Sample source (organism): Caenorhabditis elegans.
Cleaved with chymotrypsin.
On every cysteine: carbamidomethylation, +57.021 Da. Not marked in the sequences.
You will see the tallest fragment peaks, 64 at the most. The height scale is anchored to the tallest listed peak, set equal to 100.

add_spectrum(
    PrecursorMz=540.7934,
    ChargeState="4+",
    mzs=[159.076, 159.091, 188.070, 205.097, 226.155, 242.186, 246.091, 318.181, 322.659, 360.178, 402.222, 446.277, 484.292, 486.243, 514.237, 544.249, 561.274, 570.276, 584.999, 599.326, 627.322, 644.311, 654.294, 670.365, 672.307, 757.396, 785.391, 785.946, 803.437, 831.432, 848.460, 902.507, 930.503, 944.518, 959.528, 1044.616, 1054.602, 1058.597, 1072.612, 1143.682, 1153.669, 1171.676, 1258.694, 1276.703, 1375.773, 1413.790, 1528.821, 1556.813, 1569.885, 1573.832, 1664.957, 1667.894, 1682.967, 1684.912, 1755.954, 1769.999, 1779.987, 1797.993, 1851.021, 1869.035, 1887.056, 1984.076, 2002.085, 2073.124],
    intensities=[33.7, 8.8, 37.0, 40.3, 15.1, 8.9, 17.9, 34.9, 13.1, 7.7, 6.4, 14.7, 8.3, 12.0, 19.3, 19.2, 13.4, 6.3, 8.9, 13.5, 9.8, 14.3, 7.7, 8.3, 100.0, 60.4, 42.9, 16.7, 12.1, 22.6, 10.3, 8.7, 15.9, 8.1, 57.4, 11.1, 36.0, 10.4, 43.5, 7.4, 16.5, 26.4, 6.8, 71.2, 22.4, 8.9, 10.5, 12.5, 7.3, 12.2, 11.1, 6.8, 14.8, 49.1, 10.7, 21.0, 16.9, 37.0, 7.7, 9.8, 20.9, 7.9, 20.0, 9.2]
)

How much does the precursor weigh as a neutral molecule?
2159.144 Da. Working: subtract the proton mass 1.00728 from the m/z, then multiply by 4.

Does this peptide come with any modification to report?
None to report.

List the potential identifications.
SADNRQIVSGSRDKSIKLW (confidence 99%)

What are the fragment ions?
159.076 is b2; 159.091 is Imm-W; 205.097 is y1; 242.186 is internal IK; 318.181 is y2; 446.277 is y3; 514.237 is internal DNRQ; 544.249 is b5; 627.322 is b12-H2O++; 644.311 is a6; 654.294 is b6-H2O; 672.307 is b6; 757.396 is a7; 785.391 is b7; 1258.694 is y11-H2O; 1276.703 is y11; 1375.773 is y12; 1869.035 is y16-H2O; 1887.056 is y16; 1984.076 is y17-H2O; 2002.085 is y17; 2073.124 is y18

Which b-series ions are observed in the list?
b2, b5, b6 and b7.

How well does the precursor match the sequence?
Compared with the calculated m/z (540.7935), the error amounts to -0.1 ppm.

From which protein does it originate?
Small ribosomal subunit protein RACK1 (rack-1, Q21215), residues 120 to 138.

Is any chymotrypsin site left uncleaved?
The peptide has 1, after L18.